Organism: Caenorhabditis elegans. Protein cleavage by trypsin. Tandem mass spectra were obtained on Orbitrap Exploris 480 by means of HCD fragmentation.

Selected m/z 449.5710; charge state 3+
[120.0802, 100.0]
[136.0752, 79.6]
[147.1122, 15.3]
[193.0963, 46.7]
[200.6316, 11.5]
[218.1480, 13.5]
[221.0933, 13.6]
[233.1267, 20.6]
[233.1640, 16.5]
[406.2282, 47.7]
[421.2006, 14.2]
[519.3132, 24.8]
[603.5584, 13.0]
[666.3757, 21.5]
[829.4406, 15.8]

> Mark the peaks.
147.1122  y1
218.1480  y2
406.2282  y4
519.3132  y5
666.3757  y6
829.4406  y7
221.0933  b2
421.2006  b4
193.0963  a2
120.0802  immonium F
136.0752  immonium Y

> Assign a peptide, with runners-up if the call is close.
GYISPYFITSAK - 99%

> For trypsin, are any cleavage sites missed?
Count: 0.

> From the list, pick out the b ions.
b2 and b4.